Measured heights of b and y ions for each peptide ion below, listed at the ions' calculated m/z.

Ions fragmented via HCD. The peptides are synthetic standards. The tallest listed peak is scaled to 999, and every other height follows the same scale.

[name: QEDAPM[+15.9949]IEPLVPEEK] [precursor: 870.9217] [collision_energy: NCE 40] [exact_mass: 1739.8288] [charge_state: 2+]
ProductMz|abundance|annotation
147.113|111|y1
258.108|42|b2
276.155|338|y2
373.135|84|b3
405.198|97|y3
444.173|34|b4
502.251|999|y4
601.319|74|y5
811.456|114|y7
940.499|15|y8

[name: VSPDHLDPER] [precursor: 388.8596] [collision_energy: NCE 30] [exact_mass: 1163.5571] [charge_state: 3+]
ProductMz|abundance|annotation
175.119|309|y1
187.108|188|b2
201.111|8|y3^2+
383.696|427|y6^2+
401.214|999|y3
441.209|160|y7^2+
489.736|288|y8^2+
516.241|265|y4
533.252|288|y9^2+
629.325|283|y5
766.384|118|y6
881.411|78|y7

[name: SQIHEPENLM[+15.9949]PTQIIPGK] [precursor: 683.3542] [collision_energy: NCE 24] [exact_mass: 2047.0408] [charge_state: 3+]
ProductMz|abundance|annotation
147.113|21|y1
204.134|45|y2
216.098|37|b2
301.187|753|y3
329.182|10|b3
414.271|83|y4
427.261|310|y8^2+
466.241|22|b4
468.215|152|b8^2+
500.778|119|y9^2+
524.757|370|b9^2+
527.355|23|y5
557.320|28|y10^2+
595.283|105|b5
598.274|242|b10^2+
646.801|36|b11^2+
655.414|36|y6
692.336|12|b6
697.324|21|b12^2+
727.390|8|y13^2+
756.461|39|y7
761.354|61|b13^2+
817.896|167|b14^2+
821.379|55|b7
853.514|999|y8
860.440|22|y15^2+
874.438|83|b15^2+
916.982|8|y16^2+
935.422|264|b8
1000.550|112|y9
1048.506|183|b9
1113.634|11|y10
1195.541|220|b10
1634.784|11|b14

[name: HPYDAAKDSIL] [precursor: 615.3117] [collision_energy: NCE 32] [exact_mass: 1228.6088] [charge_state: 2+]
ProductMz|abundance|annotation
132.102|120|y1
235.119|999|b2
245.186|103|y2
392.193|34|b7^2+
398.182|28|b3
449.706|233|b8^2+
493.222|335|b9^2+
498.256|27|y9^2+
513.209|43|b4
546.782|309|y10^2+
549.764|214|b10^2+
575.340|88|y5
584.246|39|b5
646.377|33|y6
655.283|257|b6
717.414|94|y7
783.378|81|b7
832.441|192|y8
898.405|111|b8
985.437|80|b9
995.504|251|y9
1092.557|268|y10
1098.521|35|b10

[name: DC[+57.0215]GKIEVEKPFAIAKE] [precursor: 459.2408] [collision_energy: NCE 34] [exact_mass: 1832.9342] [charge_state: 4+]
ProductMz|abundance|annotation
148.060|999|y1
230.642|82|y4^2+
276.065|403|b2
276.155|832|y2
333.086|113|b3
347.193|997|y3
388.221|499|y7^2+
452.269|253|y8^2+
458.594|78|y12^3+
460.277|479|y4
461.181|123|b4
501.292|134|y13^3+
516.790|136|y9^2+
520.299|400|y14^3+
531.314|465|y5
566.324|388|y10^2+
573.643|102|y15^3+
630.845|361|y11^2+
678.382|234|y6
687.387|315|y12^2+
703.308|149|b6
775.435|971|y7
802.376|71|b7
903.530|135|y8
931.419|57|b8
1032.572|71|y9
1131.641|43|y10

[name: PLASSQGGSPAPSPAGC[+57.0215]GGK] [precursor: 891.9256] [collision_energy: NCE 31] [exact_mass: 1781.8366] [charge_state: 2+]
ProductMz|abundance|annotation
147.113|37|y1
204.134|51|y2
211.144|486|b2
261.156|170|y3
282.181|413|b3
369.213|209|b4
421.186|104|y4
456.245|78|b5
478.208|335|y5
549.245|72|y6
584.304|112|b6
646.298|836|y7
664.307|28|y15^2+
698.347|44|b8
733.330|94|y8
751.339|17|y17^2+
785.379|204|b9
786.857|34|y18^2+
830.383|999|y9
882.432|37|b10
901.420|103|y10
953.469|165|b11
998.472|904|y11
1085.504|168|y12
1137.553|88|b13
1142.526|179|y13
1199.547|407|y14
1305.643|23|b15
1327.606|79|y15
1414.638|131|y16
1501.670|122|y17
1572.707|74|y18